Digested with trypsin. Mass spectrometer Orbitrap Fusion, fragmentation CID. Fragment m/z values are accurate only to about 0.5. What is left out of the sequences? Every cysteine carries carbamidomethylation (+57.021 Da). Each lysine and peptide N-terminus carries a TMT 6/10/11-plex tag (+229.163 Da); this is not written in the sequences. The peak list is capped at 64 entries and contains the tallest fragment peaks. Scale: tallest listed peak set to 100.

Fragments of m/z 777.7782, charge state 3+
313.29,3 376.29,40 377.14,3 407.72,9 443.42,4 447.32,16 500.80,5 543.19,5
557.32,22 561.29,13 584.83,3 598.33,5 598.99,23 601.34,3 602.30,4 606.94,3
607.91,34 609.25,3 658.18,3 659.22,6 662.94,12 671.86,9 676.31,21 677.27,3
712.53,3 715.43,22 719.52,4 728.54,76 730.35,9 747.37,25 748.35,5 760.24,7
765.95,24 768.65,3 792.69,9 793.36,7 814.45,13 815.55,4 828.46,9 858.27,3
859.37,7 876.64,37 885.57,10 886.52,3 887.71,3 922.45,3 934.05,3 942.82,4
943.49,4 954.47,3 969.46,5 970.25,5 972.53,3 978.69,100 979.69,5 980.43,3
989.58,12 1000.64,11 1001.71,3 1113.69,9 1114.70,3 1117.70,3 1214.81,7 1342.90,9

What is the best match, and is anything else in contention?
LSTAIVADLTQLEADNAK [99%]

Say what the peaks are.
376.29 is y1, 447.32 is y2, 561.29 is y3, 676.31 is y4, 747.37 is y5, 876.64 is y6, 989.58 is y7, 1117.70 is y8, 602.30 is b4, 715.43 is b5, 814.45 is b6, 885.57 is b7, 1000.64 is b8, 1113.69 is b9, 557.32 is b9²⁺, 1214.81 is b10, 607.91 is b10²⁺, 1342.90 is b11, 671.86 is b11²⁺, 728.54 is b12²⁺, 828.46 is b14²⁺, 978.69 is b17²⁺, 730.35 is y5-NH3, 598.99 is b10-H2O²⁺, 662.94 is b11-H2O²⁺, 719.52 is b12-H2O²⁺, 934.05 is b16-H2O²⁺, 377.14 is y1 13C, 677.27 is y4 13C, 748.35 is y5 13C, 815.55 is b6 13C, 886.52 is b7 13C, 1001.71 is b8 13C, 1114.70 is b9 13C

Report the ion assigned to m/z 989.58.
The m/z 989.58 peak is y7, meaning the last 7 residues (LEADNAK), charge 1+.

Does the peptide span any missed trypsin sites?
Missed sites: 0.

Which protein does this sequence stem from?
ALG-2 interacting protein X (PAPYR_5852, A0ABQ8UGS3), residues 298 to 315.

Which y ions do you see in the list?
y1, y2, y3, y4, y5, y6, y7 and y8.